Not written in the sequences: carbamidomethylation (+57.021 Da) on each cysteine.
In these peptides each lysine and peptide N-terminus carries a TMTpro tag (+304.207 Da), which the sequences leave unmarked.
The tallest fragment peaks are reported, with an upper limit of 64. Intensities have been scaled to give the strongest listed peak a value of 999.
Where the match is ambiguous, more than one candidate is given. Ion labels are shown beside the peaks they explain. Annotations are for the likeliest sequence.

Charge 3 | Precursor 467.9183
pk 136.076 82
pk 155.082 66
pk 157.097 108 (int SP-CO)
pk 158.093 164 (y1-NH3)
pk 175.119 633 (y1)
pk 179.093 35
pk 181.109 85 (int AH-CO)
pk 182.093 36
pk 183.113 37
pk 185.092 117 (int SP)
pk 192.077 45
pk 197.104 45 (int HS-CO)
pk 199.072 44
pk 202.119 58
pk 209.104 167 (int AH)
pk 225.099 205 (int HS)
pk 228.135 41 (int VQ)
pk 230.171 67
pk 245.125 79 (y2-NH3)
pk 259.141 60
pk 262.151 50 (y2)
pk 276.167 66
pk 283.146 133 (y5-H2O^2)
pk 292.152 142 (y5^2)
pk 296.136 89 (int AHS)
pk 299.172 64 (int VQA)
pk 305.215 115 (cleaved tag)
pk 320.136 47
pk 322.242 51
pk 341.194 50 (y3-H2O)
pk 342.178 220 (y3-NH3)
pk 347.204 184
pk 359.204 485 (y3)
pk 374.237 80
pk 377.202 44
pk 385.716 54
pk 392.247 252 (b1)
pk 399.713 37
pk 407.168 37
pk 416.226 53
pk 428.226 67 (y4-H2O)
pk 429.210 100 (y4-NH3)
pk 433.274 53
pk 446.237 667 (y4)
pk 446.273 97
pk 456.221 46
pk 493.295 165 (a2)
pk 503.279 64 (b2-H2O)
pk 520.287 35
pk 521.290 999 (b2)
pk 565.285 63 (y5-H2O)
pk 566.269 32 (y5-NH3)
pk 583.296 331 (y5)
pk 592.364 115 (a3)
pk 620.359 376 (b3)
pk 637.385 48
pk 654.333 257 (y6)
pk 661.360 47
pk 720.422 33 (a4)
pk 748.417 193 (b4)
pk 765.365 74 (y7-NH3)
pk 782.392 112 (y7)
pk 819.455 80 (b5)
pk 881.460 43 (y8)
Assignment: SEVQAHSPSR
Certainty: near certain
Chemical formula: C52[13C]7H97N17[15N]2O20 | Calculated monoisotopic mass: 1400.7333 Da | Precursor error: -0.1 ppm | Explained intensity: 82% | Protein: Microtubule-associated protein 2 (Map2, P15146) | Location: 1481-1490 | Taxon: Rattus norvegicus

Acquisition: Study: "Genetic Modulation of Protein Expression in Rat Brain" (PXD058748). Sample source (organism): Rattus norvegicus. The digest was prepared with trypsin. Recorded with HCD fragmentation (instrument: Orbitrap Fusion).